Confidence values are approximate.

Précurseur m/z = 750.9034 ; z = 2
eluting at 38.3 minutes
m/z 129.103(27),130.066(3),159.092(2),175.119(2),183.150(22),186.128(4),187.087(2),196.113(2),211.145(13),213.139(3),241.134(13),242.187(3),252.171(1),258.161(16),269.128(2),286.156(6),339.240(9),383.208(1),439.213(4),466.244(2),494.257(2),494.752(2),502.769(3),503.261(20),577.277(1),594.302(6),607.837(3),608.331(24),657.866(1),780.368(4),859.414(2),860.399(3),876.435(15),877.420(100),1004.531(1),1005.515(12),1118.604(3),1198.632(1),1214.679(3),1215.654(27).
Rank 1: WVPIKPGQ(+0.98)QGFSR (98%)
Modifications: deamidation on Q8 | Molecular formula: C70H105N19O18 | Monoisotopic mass: 1499.7885 Da | Cleavages seen: 9 of 12 | From protein: Ena/VASP-like protein (EVL, Q9UI08) | Location: 23-35 | Protein's organism: Homo sapiens | Precursor neutral mass: 1499.792 Da | Order taken from the database: G7-Q8, G10-S12
Annotation:
m/z 129.103(27) ?,130.066(3) ?,159.092(2) imm. W,175.119(2) y1,183.150(22) internal PI-CO,186.128(4) ?,187.087(2) ?,196.113(2) ?,211.145(13) internal PI,213.139(3) ?,241.134(13) ?,242.187(3) internal IK,252.171(1) ?,258.161(16) a2,269.128(2) ?,286.156(6) b2,339.240(9) internal PIK,383.208(1) b3,439.213(4) y8++,466.244(2) y4,494.257(2) y9-H2O++,494.752(2) y9-NH3++,502.769(3) ?,503.261(20) y9++,577.277(1) y5-NH3,594.302(6) y5,607.837(3) ?,608.331(24) y11++,657.866(1) y12++,780.368(4) y7,859.414(2) y8-H2O,860.399(3) y8-NH3,876.435(15) ?,877.420(100) y8,1004.531(1) ?,1005.515(12) y9,1118.604(3) y10,1198.632(1) y11-NH3,1214.679(3) ?,1215.654(27) y11.

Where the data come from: The biological material was derived from Homo sapiens. Digest: trypsin. These are HCD spectra.